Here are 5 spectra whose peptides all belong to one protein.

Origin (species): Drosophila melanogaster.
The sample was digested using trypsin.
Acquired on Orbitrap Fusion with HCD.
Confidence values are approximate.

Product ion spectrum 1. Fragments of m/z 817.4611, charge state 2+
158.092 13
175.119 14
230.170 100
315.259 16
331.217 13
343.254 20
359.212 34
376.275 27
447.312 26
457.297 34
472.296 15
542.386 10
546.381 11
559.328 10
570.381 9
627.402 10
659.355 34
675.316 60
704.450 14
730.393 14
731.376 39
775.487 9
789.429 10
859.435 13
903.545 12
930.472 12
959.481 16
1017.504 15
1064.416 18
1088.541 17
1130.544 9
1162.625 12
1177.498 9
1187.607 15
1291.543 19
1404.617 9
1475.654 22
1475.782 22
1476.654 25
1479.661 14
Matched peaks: y1 376.28 | y2 447.31 | y3 546.38 | y5 704.45 | y6 775.49 | y7 903.55 | y10 1162.63 | b1 359.21 | b2 472.30 | b3 559.33 | b5 731.38 | b6 859.44 | b7 930.47 | b8 1017.50 | b9 1088.54 | b10 1187.61 | a1 331.22 | cleaved tag 230.17
Best match: [TMT6plex]-ELSGDQASAVAK[TMT6plex] 0.99

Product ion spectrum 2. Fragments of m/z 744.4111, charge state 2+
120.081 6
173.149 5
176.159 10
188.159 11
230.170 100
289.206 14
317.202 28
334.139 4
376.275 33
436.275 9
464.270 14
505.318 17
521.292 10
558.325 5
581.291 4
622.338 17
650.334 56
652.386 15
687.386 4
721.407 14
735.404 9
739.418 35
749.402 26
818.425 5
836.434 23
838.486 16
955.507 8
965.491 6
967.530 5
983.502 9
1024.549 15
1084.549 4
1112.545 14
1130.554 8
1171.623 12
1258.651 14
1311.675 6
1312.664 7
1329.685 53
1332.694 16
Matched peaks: y1 376.28 | y2 505.32 | y3 652.39 | y4 739.42 | y5 838.49 | y6 967.53 | y7 1024.55 | y8 1171.62 | b1 317.20 | b2 464.27 | b3 521.29 | b4 650.33 | b5 749.40 | b6 836.43 | b7 983.50 | b8 1112.55 | y4-H2O 721.41 | b6-H2O 818.43 | b7-H2O 965.49 | a1 289.21 | a2 436.28 | a4 622.34 | a7 955.51 | a8 1084.55 | precursor-H2O^2+ 735.40 | int. FGE 334.14 | imm(F) 120.08 | cleaved tag 230.17
Best match: [TMT6plex]-SFGEVSFEK[TMT6plex] 0.99

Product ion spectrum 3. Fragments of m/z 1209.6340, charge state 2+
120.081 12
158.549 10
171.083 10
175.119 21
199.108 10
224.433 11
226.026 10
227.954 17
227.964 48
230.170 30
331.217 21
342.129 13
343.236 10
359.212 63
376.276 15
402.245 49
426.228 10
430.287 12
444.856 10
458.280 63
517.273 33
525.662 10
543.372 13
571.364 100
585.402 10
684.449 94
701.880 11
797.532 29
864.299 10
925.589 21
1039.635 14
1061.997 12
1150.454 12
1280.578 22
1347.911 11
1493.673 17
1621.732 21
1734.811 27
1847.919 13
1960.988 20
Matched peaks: y1 175.12 | y3 402.25 | y4 517.27 | y10 1280.58 | y12 1493.67 | y13 1621.73 | y14 1734.81 | y15 1847.92 | y16 1960.99 | b1 359.21 | b2 458.28 | b3 571.36 | b4 684.45 | b5 797.53 | b6 925.59 | b7 1039.64 | y9-NH3 1150.45 | a1 331.22 | a2 430.29 | a3 543.37 | imm(F) 120.08 | cleaved tag 230.17
Best match: [TMT6plex]-EVLIIQNVLNC[Carbamidomethyl]FNDDQVR 0.99

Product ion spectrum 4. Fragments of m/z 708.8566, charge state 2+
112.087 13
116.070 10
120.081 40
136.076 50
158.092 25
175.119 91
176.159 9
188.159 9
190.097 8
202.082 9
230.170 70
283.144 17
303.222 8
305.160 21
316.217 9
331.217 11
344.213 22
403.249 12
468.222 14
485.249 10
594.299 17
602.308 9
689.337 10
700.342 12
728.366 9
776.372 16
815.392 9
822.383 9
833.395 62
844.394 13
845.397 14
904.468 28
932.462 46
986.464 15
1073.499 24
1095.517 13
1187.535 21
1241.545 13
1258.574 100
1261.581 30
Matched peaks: y1 175.12 | y3 485.25 | y6 728.37 | y9 986.46 | y10 1073.50 | b1 344.21 | b4 602.31 | b5 689.34 | b6 776.37 | b7 833.40 | b8 932.46 | b9 1095.52 | y1-NH3 158.09 | y2-NH3 305.16 | y3-NH3 468.22 | a1 316.22 | a2 403.25 | a8 904.47 | precursor-NH3^2+ 700.34 | int. NS 202.08 | imm(R-NH3) 112.09 | imm(F) 120.08 | imm(Y) 136.08 | cleaved tag 230.17
Best match: [TMT6plex]-NSGNSSGVYFR 0.99

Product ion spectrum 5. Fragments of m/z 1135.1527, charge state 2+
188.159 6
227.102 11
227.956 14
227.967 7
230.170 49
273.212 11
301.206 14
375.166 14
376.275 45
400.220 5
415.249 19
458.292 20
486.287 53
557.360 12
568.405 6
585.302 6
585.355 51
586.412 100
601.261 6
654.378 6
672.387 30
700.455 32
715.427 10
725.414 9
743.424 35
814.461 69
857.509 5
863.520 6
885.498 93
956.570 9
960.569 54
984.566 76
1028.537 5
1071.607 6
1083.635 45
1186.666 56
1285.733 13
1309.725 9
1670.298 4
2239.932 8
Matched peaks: y1 376.28 | y3 586.41 | y4 700.46 | y5 863.52 | y6 960.57 | y8 1186.67 | y9 1285.73 | b1 301.21 | b2 415.25 | b3 486.29 | b4 585.36 | b5 672.39 | b6 743.42 | b7 814.46 | b8 885.50 | b9 984.57 | b10 1083.64 | b12 1309.73 | y3-H2O 568.41 | y7-H2O 1071.61 | b5-H2O 654.38 | b6-H2O 725.41 | a1 273.21 | a3 458.29 | a4 557.36 | a6 715.43 | a8 857.51 | a9 956.57 | int. PE 227.10 | int. PYN 375.17 | int. PYNPL 585.30 | int. PEPYN 601.26 | cleaved tag 230.17
Best match: [TMT6plex]-ANAVSAAAVVPEPYNPLK[TMT6plex] 0.99

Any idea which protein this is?
Caprin homolog (Capr, Q9I7D3).

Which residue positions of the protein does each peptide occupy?
ANAVSAAAVVPEPYNPLK (93-110), ELSGDQASAVAK (142-153), EVLIIQNVLNCFNDDQVR (203-220), SFGEVSFEK (282-290), NSGNSSGVYFR (854-864).

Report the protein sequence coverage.
Covered: 68 of 961 residues = 7%.